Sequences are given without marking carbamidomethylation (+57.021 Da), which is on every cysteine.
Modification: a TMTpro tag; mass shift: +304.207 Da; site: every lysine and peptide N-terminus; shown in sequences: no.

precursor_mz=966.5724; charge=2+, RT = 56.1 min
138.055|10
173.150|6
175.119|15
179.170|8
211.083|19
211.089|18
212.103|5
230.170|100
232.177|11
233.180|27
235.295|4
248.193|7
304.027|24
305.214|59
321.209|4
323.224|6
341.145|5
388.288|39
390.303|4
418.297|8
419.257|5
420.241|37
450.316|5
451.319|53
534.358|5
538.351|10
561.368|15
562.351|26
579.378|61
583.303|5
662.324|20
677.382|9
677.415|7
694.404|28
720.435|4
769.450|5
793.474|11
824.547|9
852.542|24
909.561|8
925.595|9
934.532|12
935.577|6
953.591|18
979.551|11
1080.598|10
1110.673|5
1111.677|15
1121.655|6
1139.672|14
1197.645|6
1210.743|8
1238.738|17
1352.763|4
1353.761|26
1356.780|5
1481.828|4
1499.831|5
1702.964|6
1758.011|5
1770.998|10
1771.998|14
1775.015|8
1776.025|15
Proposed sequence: DKTWVDQK [99%]
Modified residues: only the fixed ones
Molecular formula: C69[13C]21H145N15[15N]6O24
Theoretical neutral mass: 1931.1298 Da
Intensity explained: 50%
Species: Rattus norvegicus
Neutral mass: 1931.130 Da
Annotated peaks: [(451.319, "y1"), (579.378, "y2"), (694.404, "y3"), (793.474, "y4"), (979.551, "y5"), (1080.598, "y6"), (420.241, "b1"), (852.542, "b2"), (953.591, "b3"), (1139.672, "b4"), (1238.738, "b5"), (1353.761, "b6"), (677.382, "b6(2+)"), (1481.828, "b7"), (561.368, "y2-H2O"), (562.351, "y2-NH3"), (935.577, "b3-H2O"), (1121.655, "b4-H2O"), (824.547, "a2"), (925.595, "a3"), (1111.677, "a4"), (1210.743, "a5"), (720.435, "KTW internal"), (305.214, "tag ion")]

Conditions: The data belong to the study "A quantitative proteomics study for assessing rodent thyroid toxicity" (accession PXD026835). Source organism: Rattus norvegicus. The sample was digested using trypsin. Run on Q Exactive HF, fragmented with HCD.